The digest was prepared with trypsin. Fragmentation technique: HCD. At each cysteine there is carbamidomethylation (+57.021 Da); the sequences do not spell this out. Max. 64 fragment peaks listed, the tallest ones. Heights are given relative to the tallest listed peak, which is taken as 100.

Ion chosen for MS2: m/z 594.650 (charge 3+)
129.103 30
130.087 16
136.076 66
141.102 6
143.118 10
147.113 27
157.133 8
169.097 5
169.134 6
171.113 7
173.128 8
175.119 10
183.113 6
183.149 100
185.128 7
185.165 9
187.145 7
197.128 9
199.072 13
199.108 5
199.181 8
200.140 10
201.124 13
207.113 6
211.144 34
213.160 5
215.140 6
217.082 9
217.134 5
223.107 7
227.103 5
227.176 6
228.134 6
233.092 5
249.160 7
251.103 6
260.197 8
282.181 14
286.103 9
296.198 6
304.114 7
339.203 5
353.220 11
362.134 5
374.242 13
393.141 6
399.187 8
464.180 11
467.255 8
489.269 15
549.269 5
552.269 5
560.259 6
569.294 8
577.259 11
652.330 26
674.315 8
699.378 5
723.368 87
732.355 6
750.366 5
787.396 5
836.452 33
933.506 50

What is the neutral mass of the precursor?
The expression (m/z − 1.00728) × 3 evaluates to 1780.928 Da.

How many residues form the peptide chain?
Its length is 16 residues.

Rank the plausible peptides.
YSESLLGVPIAYDNIK - 99%

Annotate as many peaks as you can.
[(183.15, "internal PI-CO"), (723.37, "y6+"), (136.08, "imm. Y"), (933.51, "y8+"), (211.14, "internal PI"), (836.45, "y7+"), (129.10, "y1-H2O+"), (147.11, "y1+"), (652.33, "y5+"), (130.09, "y1-NH3+"), (489.27, "y4+"), (282.18, "internal PIA"), (201.12, "internal SL"), (374.24, "y3+"), (199.07, "internal SE-H2O"), (464.18, "internal AYDN"), (200.14, "internal NI-CO"), (143.12, "internal LG-CO"), (217.08, "internal SE"), (286.10, "internal SES-H2O"), (197.13, "internal VP"), (467.26, "y8++"), (199.18, "internal LL-CO"), (260.20, "y2+"), (157.13, "internal IA-CO"), (674.32, "internal PIAYDN"), (173.13, "internal SL-CO"), (223.11, "a2+"), (171.11, "internal LG"), (185.13, "internal IA"), (304.11, "internal SES"), (393.14, "internal YDN"), (251.10, "b2+"), (732.36, "b7-H2O+"), (228.13, "internal NI"), (227.18, "internal LL"), (169.13, "internal VP-CO"), (183.11, "internal SL-H2O"), (750.37, "b7+"), (362.13, "b3-H2O+"), (233.09, "b2-H2O+")]

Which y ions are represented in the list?
y1, y2, y3, y4, y5, y6, y7 and y8.

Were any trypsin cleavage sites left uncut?
Missed sites: 0.